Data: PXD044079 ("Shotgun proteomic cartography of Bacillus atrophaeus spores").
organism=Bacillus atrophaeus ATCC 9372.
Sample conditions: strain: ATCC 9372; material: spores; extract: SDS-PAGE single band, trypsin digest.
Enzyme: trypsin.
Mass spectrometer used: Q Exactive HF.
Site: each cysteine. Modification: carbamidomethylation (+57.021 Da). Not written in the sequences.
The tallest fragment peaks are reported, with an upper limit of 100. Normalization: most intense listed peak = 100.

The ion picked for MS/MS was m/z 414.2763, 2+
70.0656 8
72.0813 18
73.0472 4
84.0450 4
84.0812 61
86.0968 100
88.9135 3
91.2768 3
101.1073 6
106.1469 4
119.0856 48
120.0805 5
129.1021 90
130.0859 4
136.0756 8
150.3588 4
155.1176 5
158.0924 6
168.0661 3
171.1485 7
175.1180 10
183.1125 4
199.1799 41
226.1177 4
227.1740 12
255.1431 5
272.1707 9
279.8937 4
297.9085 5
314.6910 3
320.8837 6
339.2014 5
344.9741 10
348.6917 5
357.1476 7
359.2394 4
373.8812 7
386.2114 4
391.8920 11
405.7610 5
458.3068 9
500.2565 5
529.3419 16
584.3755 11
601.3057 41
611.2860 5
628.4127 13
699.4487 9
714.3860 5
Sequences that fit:
1. KAVAVALR [secure, 99%]
Modifications: none
Molecular formula: C37H70N12O9
Theoretical neutral mass: 826.5389 Da
Share of listed intensity explained: 39%
Bonds covered: 6 of 7
Protein: ATP-dependent protease ATPase subunit HslU (hslU, A0ABM5LW89)
Residues the ladder does not order: A6-L7
Peak identities: y1+ (175.1180) | y3+ (359.2394) | y4+ (458.3068) | y5+ (529.3419) | y6+ (628.4127) | y7+ (699.4487) | y1-NH3+ (158.0924) | b2-NH3+ (183.1125) | a1+ (101.1073) | prec-NH3++ (405.7610) | V immonium (72.0813) | K-NH3 immonium (84.0812) | L/I immonium (86.0968)
Likely co-fragmented peptide: LLTNNPR, charge 2, m/z 414.24; its peaks: b2+ (227.1740) | y2+ (272.1707) | y3+ (386.2114) | y4+ (500.2565) | y5+ (601.3057) | y6+ (714.3860)